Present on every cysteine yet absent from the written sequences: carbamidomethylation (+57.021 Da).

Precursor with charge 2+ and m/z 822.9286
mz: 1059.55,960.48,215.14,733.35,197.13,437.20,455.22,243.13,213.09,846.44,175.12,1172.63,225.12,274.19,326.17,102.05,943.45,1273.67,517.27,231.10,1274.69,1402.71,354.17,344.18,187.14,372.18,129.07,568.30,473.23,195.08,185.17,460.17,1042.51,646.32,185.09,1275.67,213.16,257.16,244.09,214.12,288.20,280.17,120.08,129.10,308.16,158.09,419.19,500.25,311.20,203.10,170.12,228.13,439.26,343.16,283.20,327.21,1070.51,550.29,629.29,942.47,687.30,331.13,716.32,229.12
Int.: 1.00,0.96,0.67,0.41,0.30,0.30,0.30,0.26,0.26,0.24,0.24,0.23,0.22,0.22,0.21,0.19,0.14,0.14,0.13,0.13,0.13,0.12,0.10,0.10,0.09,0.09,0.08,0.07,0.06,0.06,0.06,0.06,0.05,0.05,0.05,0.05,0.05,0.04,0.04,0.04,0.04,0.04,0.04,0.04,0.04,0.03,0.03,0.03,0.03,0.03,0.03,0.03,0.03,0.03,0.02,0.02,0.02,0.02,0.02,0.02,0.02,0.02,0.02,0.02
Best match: EIETLVNLSENEVR (firm, 99%)
Theoretical neutral mass: 1643.8366 Da; Precursor error: +3.7 ppm; Explained intensity: 79%; Bonds covered: 11 of 13; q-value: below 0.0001; Source protein: Transcription termination/antitermination protein NusA (nusA, A0A0B7GWF1); Protein positions: 393-406
Peaks accounted for:
mz,ion
102.05,a1
158.09,y1-NH3
175.12,y1
185.17,LV-CO internal
203.10,ET-CO internal
213.09,ET-H2O internal
213.16,LV internal
214.12,VN internal
215.14,a2
225.12,b2-H2O
228.13,NL internal
229.12,EV internal
231.10,ET internal
243.13,b2
244.09,EN internal
257.16,y2-NH3
274.19,y2
327.21,LVN internal
331.13,SEN internal
343.16,NEV internal
344.18,a3
354.17,b3-H2O
372.18,b3
455.22,b4-H2O
460.17,SENE internal
473.23,b4
500.25,y4-NH3
517.27,y4
568.30,b5-H2O
629.29,y5-NH3
646.32,y5
716.32,y6-NH3
733.35,y6
846.44,y7
942.47,y8-H2O
943.45,y8-NH3
960.48,y8
1042.51,y9-NH3
1059.55,y9
1172.63,y10
1273.67,y11

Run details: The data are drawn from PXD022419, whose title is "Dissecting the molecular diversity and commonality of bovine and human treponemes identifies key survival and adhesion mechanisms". Sample conditions: material: cell pellet. Digestion of the proteins employed trypsin. What were the spectra measured on? Q Exactive.